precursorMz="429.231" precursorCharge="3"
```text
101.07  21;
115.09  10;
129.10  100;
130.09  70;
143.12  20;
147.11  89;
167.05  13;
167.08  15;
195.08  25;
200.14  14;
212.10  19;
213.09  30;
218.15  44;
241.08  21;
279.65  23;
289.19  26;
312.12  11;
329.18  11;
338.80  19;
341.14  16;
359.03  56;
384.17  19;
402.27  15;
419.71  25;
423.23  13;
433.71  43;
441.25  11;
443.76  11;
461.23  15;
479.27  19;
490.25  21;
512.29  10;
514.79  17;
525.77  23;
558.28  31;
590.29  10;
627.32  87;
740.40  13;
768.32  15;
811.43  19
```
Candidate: QEAADRNVIAAK
Certainty: high
Alternative assignments: none
PTMs: none; Bonds covered: 7 of 11; Protein match: OmpA-like domain-containing protein (NITMOv2_2507, A0A0K2GD97); Position in protein: 251-262; Protein's organism: Nitrospira moscoviensis; Neutral mass: 1284.671 Da; Stretches of unproven order: Q1-E2, D5-V8
Peaks accounted for: 101.07 a1; 129.10 y1-H2O; 130.09 y1-NH3; 147.11 y1; 200.14 y2-H2O; 218.15 y2; 241.08 b2-NH3; 289.19 y3; 312.12 b3-NH3; 384.17 b7-H2O 2+; 402.27 y4; 423.23 p-H2O 3+; 433.71 b8-H2O 2+; 443.76 y8 2+; 479.27 y9 2+; 490.25 b9-H2O 2+; 514.79 y10 2+; 525.77 b10-H2O 2+; 768.32 b7-NH3

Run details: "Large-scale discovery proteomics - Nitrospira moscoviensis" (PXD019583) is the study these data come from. Sample origin: Nitrospira moscoviensis. Conditions of this sample: run type: fraction series; strain: M-1; genome: NZ_CP011801.1; material: cells; medium: NOB mineral salts medium with nitrite; setting: membrane bioreactor, steady state; extract: soluble protein fraction, high pH reversed-phase fractionated; fraction: high pH fraction 1. The digestion used trypsin. Analysis was carried out on Q Exactive.